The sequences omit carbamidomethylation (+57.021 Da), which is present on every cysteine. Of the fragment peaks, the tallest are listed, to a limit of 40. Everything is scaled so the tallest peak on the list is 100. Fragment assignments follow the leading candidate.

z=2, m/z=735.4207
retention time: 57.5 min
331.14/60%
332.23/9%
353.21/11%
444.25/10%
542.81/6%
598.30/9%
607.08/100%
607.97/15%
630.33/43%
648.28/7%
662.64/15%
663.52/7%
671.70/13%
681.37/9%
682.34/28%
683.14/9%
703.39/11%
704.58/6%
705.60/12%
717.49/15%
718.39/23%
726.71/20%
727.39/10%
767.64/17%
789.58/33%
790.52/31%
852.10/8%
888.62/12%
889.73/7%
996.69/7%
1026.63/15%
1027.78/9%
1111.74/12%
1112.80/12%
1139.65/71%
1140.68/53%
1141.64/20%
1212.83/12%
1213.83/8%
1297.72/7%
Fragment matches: no ion series assigned
Candidates, best first: unidentified

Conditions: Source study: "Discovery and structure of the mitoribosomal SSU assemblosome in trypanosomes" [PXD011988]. Source species: Trypanosoma brucei brucei TREU927. Sample details: strain: TREU927; material: affinity-purified mitoribosomal small subunit assembly intermediate. Digestion was done with trypsin. Measurements were performed with LTQ Orbitrap Elite as the instrument. Fragments were measured at unit resolution, so match them within 0.5 m/z.